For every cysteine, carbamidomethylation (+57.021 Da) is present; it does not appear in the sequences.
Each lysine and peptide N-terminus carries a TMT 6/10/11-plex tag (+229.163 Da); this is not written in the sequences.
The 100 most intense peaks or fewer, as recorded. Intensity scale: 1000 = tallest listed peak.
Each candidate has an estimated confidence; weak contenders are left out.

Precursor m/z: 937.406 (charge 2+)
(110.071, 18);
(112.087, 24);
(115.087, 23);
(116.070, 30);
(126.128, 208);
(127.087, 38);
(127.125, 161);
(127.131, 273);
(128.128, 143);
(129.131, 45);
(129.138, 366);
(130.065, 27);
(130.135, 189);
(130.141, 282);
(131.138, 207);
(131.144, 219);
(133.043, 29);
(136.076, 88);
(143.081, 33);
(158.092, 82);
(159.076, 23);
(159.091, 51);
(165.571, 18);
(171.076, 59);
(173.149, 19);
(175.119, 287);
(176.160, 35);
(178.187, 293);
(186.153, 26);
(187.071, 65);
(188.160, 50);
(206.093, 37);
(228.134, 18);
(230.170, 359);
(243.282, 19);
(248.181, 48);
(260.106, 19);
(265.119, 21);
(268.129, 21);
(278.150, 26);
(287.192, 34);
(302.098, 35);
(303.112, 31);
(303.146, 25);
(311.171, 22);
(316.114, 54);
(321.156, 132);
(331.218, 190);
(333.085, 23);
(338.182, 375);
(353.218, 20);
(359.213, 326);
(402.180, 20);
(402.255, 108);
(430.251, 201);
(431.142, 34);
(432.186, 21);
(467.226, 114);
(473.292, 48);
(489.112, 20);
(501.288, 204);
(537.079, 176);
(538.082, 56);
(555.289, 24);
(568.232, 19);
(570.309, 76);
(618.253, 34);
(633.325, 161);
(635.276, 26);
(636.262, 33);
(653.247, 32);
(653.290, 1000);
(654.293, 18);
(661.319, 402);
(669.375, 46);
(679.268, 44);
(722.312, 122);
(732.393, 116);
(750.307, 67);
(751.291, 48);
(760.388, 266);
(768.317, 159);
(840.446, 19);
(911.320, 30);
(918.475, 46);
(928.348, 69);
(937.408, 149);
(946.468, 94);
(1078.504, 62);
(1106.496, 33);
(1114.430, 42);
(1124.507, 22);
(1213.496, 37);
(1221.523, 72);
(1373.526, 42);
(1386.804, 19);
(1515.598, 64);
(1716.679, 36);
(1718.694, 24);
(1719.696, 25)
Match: EAACVWCN[Deamidated]GEEYR (almost certain)
Elemental formula: C76[13C]4H117N20[15N]O27S2; Calculated mass: 1872.7974 Da; Share of listed intensity explained: 83%; Cleavages seen: 11 of 12; Taxon: Homo sapiens; Order taken from the database: G9-E10
Labelled peaks: 653.290 [y5] | 661.319 [b4] | 338.182 [y2] | 129.138 [reporter ion] | 230.170 [tag ion] | 359.213 [b1] | 175.119 [y1] | 130.141 [reporter ion] | 127.131 [reporter ion] | 760.388 [b5] | 131.144 [reporter ion] | 126.128 [reporter ion] | 131.138 [reporter ion] | 501.288 [b3] | 430.251 [b2] | 331.218 [a1] | 130.135 [reporter ion] | 127.125 [reporter ion] | 633.325 [a4] | 768.317 [y6] | 937.408 [parent++] | 128.128 [reporter ion] | 321.156 [y2-NH3] | 732.393 [a5] | 467.226 [y3] | 402.255 [a2] | 946.468 [b6] | 136.076 [immonium Y] | 158.092 [y1-NH3] | 1221.523 [b8] | 928.348 [y7] | 750.307 [y6-H2O] | 187.071 [int(GE)] | 1515.598 [y12] | 1078.504 [a7] | 316.114 [int(GEE)] | 159.091 [immonium W] | 751.291 [y6-NH3] | 473.292 [a3] | 918.475 [a6] | 129.131 [reporter ion] | 1114.430 [y8] | 1373.526 [y10] | 1213.496 [y9] | 302.098 [int(N[Deamidated]GE)] | 431.142 [int(N[Deamidated]GEE)] | 636.262 [y5-NH3] | 143.081 [int(AA)] | 1106.496 [b7] | 303.112 [int(AAC)] | 911.320 [y7-NH3] | 133.043 [immonium C(cam)] | 635.276 [y5-H2O] | 112.087 [immonium R-NH3] | 115.087 [int(AA-CO)] | 333.085 [int(CN[Deamidated]G)] | 159.076 [int(GE-CO)] | 402.180 [int(AACV)] | 260.106 [int(CV)] | 654.293 [y5 isotope]

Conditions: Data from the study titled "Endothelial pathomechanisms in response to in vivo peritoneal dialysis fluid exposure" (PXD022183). The analysed material came from Homo sapiens. Peptides were generated by digestion with trypsin. Recorded with HCD fragmentation (instrument: Q Exactive).